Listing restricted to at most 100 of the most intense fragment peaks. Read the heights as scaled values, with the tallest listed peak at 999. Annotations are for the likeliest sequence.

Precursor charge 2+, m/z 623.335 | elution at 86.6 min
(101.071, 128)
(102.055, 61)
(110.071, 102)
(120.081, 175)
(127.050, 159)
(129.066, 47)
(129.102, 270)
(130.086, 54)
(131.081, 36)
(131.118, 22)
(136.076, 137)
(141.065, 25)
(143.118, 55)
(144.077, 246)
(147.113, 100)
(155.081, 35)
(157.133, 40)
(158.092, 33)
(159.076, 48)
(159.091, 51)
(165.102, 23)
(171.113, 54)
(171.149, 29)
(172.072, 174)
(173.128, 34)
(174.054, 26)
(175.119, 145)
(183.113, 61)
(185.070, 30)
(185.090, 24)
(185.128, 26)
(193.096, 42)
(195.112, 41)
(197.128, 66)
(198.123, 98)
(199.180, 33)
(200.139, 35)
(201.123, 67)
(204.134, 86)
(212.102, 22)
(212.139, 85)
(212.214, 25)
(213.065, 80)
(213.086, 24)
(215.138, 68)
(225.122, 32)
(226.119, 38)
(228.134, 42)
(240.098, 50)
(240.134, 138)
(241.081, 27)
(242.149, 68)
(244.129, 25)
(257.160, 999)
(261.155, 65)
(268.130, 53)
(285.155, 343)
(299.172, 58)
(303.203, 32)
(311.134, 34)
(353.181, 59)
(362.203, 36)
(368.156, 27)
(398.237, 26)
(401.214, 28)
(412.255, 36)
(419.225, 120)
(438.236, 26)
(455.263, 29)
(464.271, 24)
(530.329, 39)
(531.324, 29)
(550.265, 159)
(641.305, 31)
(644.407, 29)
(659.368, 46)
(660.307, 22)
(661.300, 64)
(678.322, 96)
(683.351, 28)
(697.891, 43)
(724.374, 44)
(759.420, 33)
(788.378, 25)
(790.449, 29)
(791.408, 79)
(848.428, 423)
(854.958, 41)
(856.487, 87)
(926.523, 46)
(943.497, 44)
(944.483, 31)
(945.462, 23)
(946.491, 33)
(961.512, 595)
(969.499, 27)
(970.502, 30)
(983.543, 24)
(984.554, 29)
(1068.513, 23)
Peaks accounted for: y1+ 147.11; y2+ 261.16; y3+ 362.20; y4+ 419.23; y5+ 550.27; y6+ 678.32; y7+ 791.41; y8+ 848.43; y9+ 961.51; b1+ 172.07; b2+ 285.16; b3+ 398.24; b4+ 455.26; y1-H2O+ 129.10; y1-NH3+ 130.09; y2-NH3+ 244.13; y4-H2O+ 401.21; y6-H2O+ 660.31; y6-NH3+ 661.30; y9-H2O+ 943.50; y9-NH3+ 944.48; b2-NH3+ 268.13; b4-NH3+ 438.24; a1+ 144.08; a2+ 257.16; int(GT-CO) 131.08; int(GT-H2O) 141.07; int(IG-CO) 143.12; int(GT) 159.08; int(IG) 171.11; int(LQ) 242.15; int(GLQ) 299.17; int(IGLQ) 412.26; Q immonium 101.07
Shortlist:
1. (cam)-NIIGLQMGTNK (prob. 85%)
Modifications: carbamidomethylation on the N-terminus
Theoretical neutral mass: 1244.6547 Da
Bonds covered: 10 of 10
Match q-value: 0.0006
Source protein: Calponin-1 (Cnn1, Q08091)
Protein's organism: Mus musculus

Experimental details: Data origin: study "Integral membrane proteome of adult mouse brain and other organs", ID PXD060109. organism=Mus musculus. Experimental condition: genotype: wild type; material: bladder; extract: integral membrane fraction (carbonate-extracted); time: adult. Proteolysis: trypsin.